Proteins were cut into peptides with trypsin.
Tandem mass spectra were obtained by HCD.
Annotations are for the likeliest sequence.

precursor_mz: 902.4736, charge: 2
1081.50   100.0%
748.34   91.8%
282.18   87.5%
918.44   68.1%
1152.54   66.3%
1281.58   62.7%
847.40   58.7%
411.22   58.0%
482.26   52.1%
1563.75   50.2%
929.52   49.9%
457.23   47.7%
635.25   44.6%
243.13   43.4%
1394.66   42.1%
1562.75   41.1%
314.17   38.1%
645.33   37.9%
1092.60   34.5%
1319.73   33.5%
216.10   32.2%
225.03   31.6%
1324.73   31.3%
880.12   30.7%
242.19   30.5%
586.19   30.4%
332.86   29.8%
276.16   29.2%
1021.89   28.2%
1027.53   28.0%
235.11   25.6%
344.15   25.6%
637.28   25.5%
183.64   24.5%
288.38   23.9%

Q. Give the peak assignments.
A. 276.16 is y2; 635.25 is y5; 748.34 is y6; 847.40 is y7; 918.44 is y8; 1081.50 is y9; 1152.54 is y10; 1281.58 is y11; 1394.66 is y12; 1562.75 is y14; 242.19 is b2; 235.11 is int AY; 243.13 is int IE; 282.18 is int PAI; 314.17 is int AIE; 344.15 is int LDD; 411.22 is int PAIE; 482.26 is int PAIEA; 645.33 is int PAIEAY; 1563.75 is y14 iso1

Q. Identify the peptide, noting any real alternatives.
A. LKPAIEAYAVLDDEEK 99%

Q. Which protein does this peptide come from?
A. PAS domain-containing protein (CT2071, Q8KAT4), residues 113 to 128.